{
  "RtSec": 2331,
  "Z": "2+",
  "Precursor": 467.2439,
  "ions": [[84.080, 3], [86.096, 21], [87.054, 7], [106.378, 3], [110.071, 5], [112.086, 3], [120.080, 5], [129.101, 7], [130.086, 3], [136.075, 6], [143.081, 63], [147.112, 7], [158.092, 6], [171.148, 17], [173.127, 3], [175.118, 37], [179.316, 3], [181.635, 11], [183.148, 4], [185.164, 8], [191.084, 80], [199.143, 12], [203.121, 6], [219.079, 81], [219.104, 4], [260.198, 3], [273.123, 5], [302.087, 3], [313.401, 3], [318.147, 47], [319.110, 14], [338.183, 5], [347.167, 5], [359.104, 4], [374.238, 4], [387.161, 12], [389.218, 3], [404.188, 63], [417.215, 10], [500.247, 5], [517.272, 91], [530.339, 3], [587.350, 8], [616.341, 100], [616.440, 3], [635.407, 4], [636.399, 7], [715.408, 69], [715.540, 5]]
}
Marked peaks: imm L/I = 86.096 | imm R-NH3 = 112.086 | y1-NH3 = 158.092 | int VV-CO = 171.148 | y1 = 175.118 | a2 = 191.084 | int VV = 199.143 | b2 = 219.079 | b3 = 318.147 | y3 = 347.167 | y4-NH3 = 387.161 | a4 = 389.218 | y4 = 404.188 | b4 = 417.215 | y5-NH3 = 500.247 | y5 = 517.272 | y6 = 616.341 | y7 = 715.408
ID: SMVVIGGDR - 99%
Elemental formula: C38H68N12O13S
Mass error: -1.8 ppm
Intensity explained: 75%
Bond coverage: 6 of 8
Residues the ladder does not order: S1-M2, G7-D8

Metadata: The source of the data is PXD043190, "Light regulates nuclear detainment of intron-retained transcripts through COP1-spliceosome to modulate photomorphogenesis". Sample from Arabidopsis thaliana. Conditions of this sample: genotype: DCS2 overexpression (YFP tag); treatment: immunoprecipitation bait DCS2 (YFP tag). Digestion protease: trypsin. Spectra from Orbitrap Fusion, fragmentation method HCD.